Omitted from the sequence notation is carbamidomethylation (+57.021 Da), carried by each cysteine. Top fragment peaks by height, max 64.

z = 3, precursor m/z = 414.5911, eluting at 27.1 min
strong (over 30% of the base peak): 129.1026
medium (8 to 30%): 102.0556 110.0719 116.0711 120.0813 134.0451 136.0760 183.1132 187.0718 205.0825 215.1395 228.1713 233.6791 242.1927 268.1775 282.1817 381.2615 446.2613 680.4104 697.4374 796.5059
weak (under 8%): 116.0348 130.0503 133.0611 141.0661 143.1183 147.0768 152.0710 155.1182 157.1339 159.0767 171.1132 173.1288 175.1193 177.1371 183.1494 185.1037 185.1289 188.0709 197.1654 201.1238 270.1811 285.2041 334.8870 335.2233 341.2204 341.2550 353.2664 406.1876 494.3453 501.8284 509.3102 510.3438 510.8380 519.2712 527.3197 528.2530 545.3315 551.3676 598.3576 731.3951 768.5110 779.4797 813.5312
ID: KRILGEVKLAD, firm
Chemical formula: C55H100N16O16 | Calculated mass: 1240.7503 Da | Error: +0.9 ppm | Share of listed intensity explained: 33% | Bonds covered: 6 of 10 | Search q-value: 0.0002
Peaks accounted for: {"y1": 134.0451, "b2-17": 268.1775, "immonium E": 102.0556, "y2": 205.0825, "b3-17": 381.2615, "b6-17": 680.4104, "y4": 446.2613, "b6": 697.4374, "b7": 796.5059, "y2-18": 187.0718, "b5-17": 551.3676, "y5": 545.3315, "y5-18": 527.3197, "y1-18": 116.0348, "b7-17": 779.4797, "b9-17^2": 510.8380, "b2": 285.2041, "internal VKL": 341.2550, "b9-18^2": 510.3438, "a7": 768.5110, "b4-17": 494.3453, "y7": 731.3951}

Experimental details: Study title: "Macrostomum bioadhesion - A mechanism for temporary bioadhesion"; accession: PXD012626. The sample material stems from Macrostomum lignano. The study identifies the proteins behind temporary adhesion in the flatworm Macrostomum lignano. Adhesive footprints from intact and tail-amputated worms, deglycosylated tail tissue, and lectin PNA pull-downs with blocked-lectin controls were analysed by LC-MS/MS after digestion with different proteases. Sample conditions: strain: DV1; material: tail tissue; extract: deglycosylated. The protease here was Lys-N. How were the spectra acquired? On Q Exactive, using HCD.